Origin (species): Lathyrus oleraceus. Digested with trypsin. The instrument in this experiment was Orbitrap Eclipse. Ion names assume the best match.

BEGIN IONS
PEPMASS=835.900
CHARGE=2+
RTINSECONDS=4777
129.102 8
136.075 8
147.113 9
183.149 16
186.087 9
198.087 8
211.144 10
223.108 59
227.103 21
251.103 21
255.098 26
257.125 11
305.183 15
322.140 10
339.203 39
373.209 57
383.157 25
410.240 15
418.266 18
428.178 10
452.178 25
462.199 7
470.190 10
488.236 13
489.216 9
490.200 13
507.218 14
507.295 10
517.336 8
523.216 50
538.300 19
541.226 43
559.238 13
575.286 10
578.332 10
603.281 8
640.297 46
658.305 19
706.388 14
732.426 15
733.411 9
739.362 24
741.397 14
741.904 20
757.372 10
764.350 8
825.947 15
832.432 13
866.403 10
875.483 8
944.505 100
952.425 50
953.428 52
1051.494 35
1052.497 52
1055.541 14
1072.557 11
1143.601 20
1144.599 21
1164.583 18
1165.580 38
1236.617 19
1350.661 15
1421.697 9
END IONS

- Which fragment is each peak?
  223.108 is a2, 373.209 is y3, 953.428 is y8 iso1, 952.425 is y8, 1051.494 is y9, 251.103 is b2, 1164.583 is y10, 507.218 is b5, 488.236 is y4, 257.125 is internal ANA, 322.140 is b3, 147.113 is y1, 764.350 is y6, 129.102 is y1-18, 136.075 is imm Y, 603.281 is b6-17

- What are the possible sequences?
  1. SYANALVSTFEDPEK, 99%

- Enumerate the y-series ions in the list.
  y1, y3, y4, y6, y8, y9 and y10.

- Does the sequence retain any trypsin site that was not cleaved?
  There are none.

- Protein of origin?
  Membrane-associated protein VIPP1, chloroplastic (VIPP1, Q03943, Pisum sativum), residues 73 to 87.